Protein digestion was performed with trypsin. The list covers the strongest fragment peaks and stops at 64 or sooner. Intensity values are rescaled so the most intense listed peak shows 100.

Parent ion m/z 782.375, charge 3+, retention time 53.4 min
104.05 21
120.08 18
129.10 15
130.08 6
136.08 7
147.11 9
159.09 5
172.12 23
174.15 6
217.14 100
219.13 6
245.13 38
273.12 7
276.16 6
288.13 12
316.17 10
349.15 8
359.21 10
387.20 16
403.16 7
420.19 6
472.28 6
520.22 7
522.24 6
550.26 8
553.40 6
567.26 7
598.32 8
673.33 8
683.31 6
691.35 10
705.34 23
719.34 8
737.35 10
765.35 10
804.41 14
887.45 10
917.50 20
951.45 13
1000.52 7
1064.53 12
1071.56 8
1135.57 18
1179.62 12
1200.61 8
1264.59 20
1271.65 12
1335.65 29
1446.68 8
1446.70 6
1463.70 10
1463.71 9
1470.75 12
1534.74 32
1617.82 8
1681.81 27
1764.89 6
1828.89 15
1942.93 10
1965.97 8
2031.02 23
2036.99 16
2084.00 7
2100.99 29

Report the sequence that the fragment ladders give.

Converting the precursor at m/z 782.375 (3+) to neutral mass gives 2344.103 Da.

From a start of water plus a proton (19.018), the y ions read from the C-terminal end:
y1 147.11: +128.09 = K
y2 276.16: +129.05 = E
y4 520.22: +244.06 = tentatively D + E, order unknown
y6 705.34: +185.12 = tentatively G + K, order unknown
y7 804.41: +99.07 = V
y8 951.45: +147.04 = M(+15.99)
y9 1064.53: +113.08 = L/I
y10 1135.57: +71.04 = A
y12 1335.65: +200.08 = tentatively A + E, or C + P, order unknown
y13 1463.70: +128.05 = Q
y14 1534.74: +71.04 = A
y15 1681.81: +147.07 = F
y16 1828.89: +147.08 = F
y17 1942.93: +114.04 = N
y19 2100.99: +158.06 = tentatively A + S, or G + T, order unknown
Beyond the last y ion, up to the whole peptide (MH+): 244.12 = tentatively F + P, or L/I + M, order unknown

b series (read from the N-terminus; start 1.007, a proton):
b2 245.13: +244.12 = tentatively F + P, or L/I + M, order unknown
b3 316.17: +71.04 = A

Given the precursor mass, the b ion at 316.17 and the y ion at 1942.93 break bonds that are 87.02 apart: S

What the steps support is [244.12]ASNFFAQ[200.08]ALM(+15.99)V[185.12][244.06]EK; they leave the rest open. L is written for L/I.

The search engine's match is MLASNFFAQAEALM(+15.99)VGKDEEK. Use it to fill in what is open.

244.12: ML, 244.125 by calculation
200.08: AE, 200.080 by calculation
185.12: GK, 185.116 by calculation
244.06: DE, 244.070 by calculation
Total: 2344.108 Da calculated, 2344.103 Da from the precursor.

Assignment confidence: firm
Fragment assignments:
* 147.11 = y1
* 276.16 = y2
* 520.22 = y4
* 705.34 = y6
* 804.41 = y7
* 951.45 = y8
* 1064.53 = y9
* 1135.57 = y10
* 1335.65 = y12
* 1463.70 = y13
* 1534.74 = y14
* 1681.81 = y15
* 1828.89 = y16
* 1942.93 = y17
* 2100.99 = y19
* 245.13 = b2
* 316.17 = b3
* 887.45 = y8-CH4SO
* 1071.56 = y10-CH4SO
* 1200.61 = y11-CH4SO
* 1271.65 = y12-CH4SO
* 1446.68 = y13-NH3
* 1470.75 = y14-CH4SO
* 1617.82 = y15-CH4SO
* 1764.89 = y16-CH4SO
* 1965.97 = y18-CH4SO
* 2036.99 = y19-CH4SO
* 217.14 = a2
* 273.12 = int(ASN)
* 349.15 = int(SNF)
* 420.19 = int(ASNF)
* 104.05 = immonium M
* 120.08 = immonium F